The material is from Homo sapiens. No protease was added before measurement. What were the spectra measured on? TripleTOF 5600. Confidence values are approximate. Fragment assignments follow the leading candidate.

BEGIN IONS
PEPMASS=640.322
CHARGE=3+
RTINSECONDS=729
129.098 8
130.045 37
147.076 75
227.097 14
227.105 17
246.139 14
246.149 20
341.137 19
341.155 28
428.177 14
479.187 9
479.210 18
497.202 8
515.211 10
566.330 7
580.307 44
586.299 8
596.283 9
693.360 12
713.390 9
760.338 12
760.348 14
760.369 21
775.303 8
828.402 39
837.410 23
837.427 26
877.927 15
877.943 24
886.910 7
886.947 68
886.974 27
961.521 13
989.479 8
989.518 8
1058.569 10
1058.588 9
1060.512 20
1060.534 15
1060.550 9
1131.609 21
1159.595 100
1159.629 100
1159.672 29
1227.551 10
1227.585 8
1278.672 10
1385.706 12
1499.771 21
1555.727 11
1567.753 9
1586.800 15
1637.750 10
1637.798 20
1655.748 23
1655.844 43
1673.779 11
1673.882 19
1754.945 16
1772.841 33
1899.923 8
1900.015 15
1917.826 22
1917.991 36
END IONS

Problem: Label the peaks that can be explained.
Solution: 130.045 y1-NH3, 147.076 y1, 227.105 internal-PE, 246.149 y2, 428.177 internal-PENS, 515.211 internal-PENSS, 566.330 b5-H2O, 580.307 b10^2+, 693.360 b12^2+, 713.390 b6, 760.348 y7, 828.402 b15-H2O^2+, 837.410 b15^2+, 877.927 b16-H2O^2+, 886.947 b16^2+, 989.479 b8, 1060.512 y10-NH3, 1060.534 b9, 1131.609 a10, 1159.595 b10, 1385.706 b12, 1499.771 b13, 1586.800 b14, 1655.748 b15-H2O, 1673.779 b15, 1772.841 b16

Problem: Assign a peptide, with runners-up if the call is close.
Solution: TPKEKEEFAVPENSSVQ
Certainty: very high

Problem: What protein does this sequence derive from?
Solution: Ubiquilin-1 (UBQLN1, Q9UMX0), residues 43 to 59; the same sequence is also encoded elsewhere (other genes: 1).

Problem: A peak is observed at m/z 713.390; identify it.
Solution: The annotation at m/z 713.390 is b6, which stands for the first 6 residues (TPKEKE), charge 1+.

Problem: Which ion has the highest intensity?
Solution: It is b10 at m/z 1159.595: the first 10 residues (TPKEKEEFAV), charge 1+.